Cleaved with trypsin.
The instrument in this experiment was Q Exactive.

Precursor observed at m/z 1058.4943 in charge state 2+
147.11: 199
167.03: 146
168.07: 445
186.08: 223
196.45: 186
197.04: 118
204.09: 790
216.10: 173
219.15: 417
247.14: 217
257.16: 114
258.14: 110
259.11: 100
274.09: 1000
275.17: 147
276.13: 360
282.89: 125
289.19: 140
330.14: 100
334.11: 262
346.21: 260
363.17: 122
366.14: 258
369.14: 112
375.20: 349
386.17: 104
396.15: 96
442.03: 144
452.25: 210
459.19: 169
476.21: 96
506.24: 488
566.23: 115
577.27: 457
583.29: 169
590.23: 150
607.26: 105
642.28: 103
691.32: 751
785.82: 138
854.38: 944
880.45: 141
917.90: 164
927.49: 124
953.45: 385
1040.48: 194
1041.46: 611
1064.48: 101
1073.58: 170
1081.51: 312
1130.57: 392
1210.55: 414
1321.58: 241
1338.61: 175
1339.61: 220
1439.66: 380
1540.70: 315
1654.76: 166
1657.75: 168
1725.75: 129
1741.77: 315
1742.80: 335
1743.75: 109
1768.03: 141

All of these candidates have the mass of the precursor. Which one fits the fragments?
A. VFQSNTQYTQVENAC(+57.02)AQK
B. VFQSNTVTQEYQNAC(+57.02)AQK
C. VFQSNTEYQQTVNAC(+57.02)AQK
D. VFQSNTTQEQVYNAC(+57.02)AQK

VFQSNTTQEQVYNAC(+57.02)AQK, option D.

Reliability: 99%
Peak labels:
147.11	y(1)
216.10	internal QS
219.15	a(2)
247.14	b(2)
257.16	y(2)-H2O
258.14	y(2)-NH3
275.17	y(2)
276.13	internal FQ
330.14	internal QSN
346.21	y(3)
363.17	internal FQS
375.20	b(3)
386.17	internal QEQ
506.24	y(4)
577.27	y(5)
691.32	y(6)
854.38	y(7)
953.45	y(8)
1064.48	y(9)-NH3
1081.51	y(9)
1210.55	y(10)
1321.58	y(11)-NH3
1338.61	y(11)
1339.61	y(11) isotope
1439.66	y(12)
1540.70	y(13)
1741.77	y(15)